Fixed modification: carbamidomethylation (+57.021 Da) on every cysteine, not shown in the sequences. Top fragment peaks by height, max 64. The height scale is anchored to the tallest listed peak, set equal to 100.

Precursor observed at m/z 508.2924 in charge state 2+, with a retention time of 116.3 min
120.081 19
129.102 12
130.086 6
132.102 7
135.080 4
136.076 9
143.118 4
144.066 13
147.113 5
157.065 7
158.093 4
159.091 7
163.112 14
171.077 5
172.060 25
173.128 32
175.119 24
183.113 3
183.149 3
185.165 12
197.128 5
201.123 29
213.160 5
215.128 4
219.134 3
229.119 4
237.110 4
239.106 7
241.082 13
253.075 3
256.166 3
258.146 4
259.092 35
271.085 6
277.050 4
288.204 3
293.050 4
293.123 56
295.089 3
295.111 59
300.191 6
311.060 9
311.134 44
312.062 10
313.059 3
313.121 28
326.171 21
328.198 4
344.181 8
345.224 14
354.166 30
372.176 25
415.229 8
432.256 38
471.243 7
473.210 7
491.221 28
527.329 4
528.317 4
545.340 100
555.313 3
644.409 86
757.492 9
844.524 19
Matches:
1. (+42.01)-ESLVISGLR [90%]
Mods: acetylation on the N-terminus
Chemical formula: C44H78N12O15
Precursor error: -0.7 ppm
Explained intensity: 57%
Cleavages seen: 8 of 8
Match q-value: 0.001
From protein: Insulin receptor (INSR, P06213)
Measured neutral mass: 1014.570 Da
Order not fixed by the main ion series: none
Peak identities:
a1	144.066
y1-NH3	158.093
b1	172.060
internal-SL-CO	173.128
y1	175.119
internal-SL-H2O	183.113
internal-LV-CO	185.165
internal-SL	201.123
internal-LV	213.160
b2-H2O	241.082
internal-ISG	258.146
b2	259.092
y2	288.204
internal-SLV	300.191
y3-NH3	328.198
a3	344.181
y3	345.224
b3-H2O	354.166
b3	372.176
y4-NH3	415.229
y4	432.256
b4	471.243
y5-H2O	527.329
y5-NH3	528.317
y5	545.340
y6	644.409
y7	757.492
y8	844.524

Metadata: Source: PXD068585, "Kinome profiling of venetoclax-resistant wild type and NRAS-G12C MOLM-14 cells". Organism(s): Homo sapiens. The protease here was trypsin. The instrument was Q Exactive HF, and the fragmentation method was HCD.